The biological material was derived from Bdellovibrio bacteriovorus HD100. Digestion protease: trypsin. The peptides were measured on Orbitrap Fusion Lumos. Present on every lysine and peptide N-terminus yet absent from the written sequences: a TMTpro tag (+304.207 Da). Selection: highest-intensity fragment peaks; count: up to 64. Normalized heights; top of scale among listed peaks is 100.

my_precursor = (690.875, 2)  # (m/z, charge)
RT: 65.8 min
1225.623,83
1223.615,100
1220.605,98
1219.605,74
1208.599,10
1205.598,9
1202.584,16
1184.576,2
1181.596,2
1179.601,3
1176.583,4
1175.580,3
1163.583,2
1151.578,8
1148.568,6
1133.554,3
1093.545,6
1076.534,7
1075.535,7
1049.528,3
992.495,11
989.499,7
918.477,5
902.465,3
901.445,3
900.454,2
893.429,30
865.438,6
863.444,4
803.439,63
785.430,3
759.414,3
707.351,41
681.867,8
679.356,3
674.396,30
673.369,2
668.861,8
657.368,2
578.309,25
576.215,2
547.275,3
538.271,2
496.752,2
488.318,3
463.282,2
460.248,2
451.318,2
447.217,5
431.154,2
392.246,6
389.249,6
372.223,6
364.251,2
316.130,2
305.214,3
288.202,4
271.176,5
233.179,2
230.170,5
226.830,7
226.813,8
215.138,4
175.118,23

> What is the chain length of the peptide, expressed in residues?
Length: 9 residues.

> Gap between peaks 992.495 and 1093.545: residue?
Here the gap is 101.050, a match for threonine (T) with its residue mass of 101.048.

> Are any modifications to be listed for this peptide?
No, none.

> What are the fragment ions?
* 175.118 = y(1)
* 271.176 = y(2)-NH3
* 288.202 = y(2)
* 305.214 = whole tag
* 364.251 = a(1)
* 372.223 = y(3)-NH3
* 389.249 = y(3)
* 392.246 = b(1)
* 431.154 = int DEW
* 463.282 = b(2)
* 488.318 = y(4)
* 578.309 = b(3)
* 657.368 = y(5)-NH3
* 674.396 = y(5)
* 679.356 = a(4)
* 681.867 = precursor-H2O++
* 707.351 = b(4)
* 785.430 = y(6)-H2O
* 803.439 = y(6)
* 865.438 = a(5)
* 893.429 = b(5)
* 900.454 = y(7)-H2O
* 901.445 = y(7)-NH3
* 989.499 = y(8)
* 992.495 = b(6)
* 1075.535 = b(7)-H2O
* 1076.534 = b(7)-H2O M+1
* 1093.545 = b(7)

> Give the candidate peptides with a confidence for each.
SADEWVTLR
Confidence: confident, 99%

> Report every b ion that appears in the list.
b1, b2, b3, b4, b5, b6 and b7.

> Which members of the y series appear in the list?
y1, y2, y3, y4, y5, y6 and y8.

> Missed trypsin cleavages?
Missed sites: 0.